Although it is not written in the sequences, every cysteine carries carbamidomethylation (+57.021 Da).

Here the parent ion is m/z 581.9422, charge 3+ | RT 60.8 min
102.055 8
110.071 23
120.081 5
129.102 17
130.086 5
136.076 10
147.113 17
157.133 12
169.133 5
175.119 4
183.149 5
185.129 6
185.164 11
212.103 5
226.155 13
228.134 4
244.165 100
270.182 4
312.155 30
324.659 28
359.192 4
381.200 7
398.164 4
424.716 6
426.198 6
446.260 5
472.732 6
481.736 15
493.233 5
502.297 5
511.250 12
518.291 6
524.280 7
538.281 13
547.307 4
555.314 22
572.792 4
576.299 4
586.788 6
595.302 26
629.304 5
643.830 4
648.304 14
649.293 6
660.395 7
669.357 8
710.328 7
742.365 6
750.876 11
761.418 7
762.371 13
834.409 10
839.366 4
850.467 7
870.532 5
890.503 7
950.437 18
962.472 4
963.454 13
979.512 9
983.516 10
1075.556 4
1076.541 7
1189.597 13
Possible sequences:
- RGGLATYDAEEGMFAR, very likely, 90%
PTMs: none
Monoisotopic mass: 1742.8046 Da
Mass error: +0.1 ppm
Intensity explained: 7%
Bonds covered: 4 of 15
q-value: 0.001
Measured neutral mass: 1742.805 Da
Order not shown by the fragments: R1-D8, E11-A15
Assignments:
102.055 8 immonium E
110.071 23 n/a
120.081 5 immonium F
129.102 17 n/a
130.086 5 n/a
136.076 10 immonium Y
147.113 17 n/a
157.133 12 n/a
169.133 5 n/a
175.119 4 y1
183.149 5 n/a
185.129 6 n/a
185.164 11 n/a
212.103 5 n/a
226.155 13 n/a
228.134 4 n/a
244.165 100 n/a
270.182 4 n/a
312.155 30 n/a
324.659 28 n/a
359.192 4 n/a
381.200 7 n/a
398.164 4 n/a
424.716 6 n/a
426.198 6 n/a
446.260 5 n/a
472.732 6 n/a
481.736 15 n/a
493.233 5 n/a
502.297 5 n/a
511.250 12 n/a
518.291 6 n/a
524.280 7 n/a
538.281 13 n/a
547.307 4 n/a
555.314 22 n/a
572.792 4 n/a
576.299 4 n/a
586.788 6 n/a
595.302 26 n/a
629.304 5 n/a
643.830 4 n/a
648.304 14 n/a
649.293 6 n/a
660.395 7 n/a
669.357 8 n/a
710.328 7 y6
742.365 6 n/a
750.876 11 n/a
761.418 7 n/a
762.371 13 n/a
834.409 10 b8
839.366 4 y7
850.467 7 n/a
870.532 5 n/a
890.503 7 n/a
950.437 18 n/a
962.472 4 n/a
963.454 13 n/a
979.512 9 n/a
983.516 10 n/a
1075.556 4 n/a
1076.541 7 n/a
1189.597 13 n/a

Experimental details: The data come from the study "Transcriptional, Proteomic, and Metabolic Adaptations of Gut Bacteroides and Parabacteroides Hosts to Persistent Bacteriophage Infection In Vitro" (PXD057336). Proteins were proteolysed with trypsin. Acquisition details: instrument Orbitrap Exploris 480, fragmentation HCD.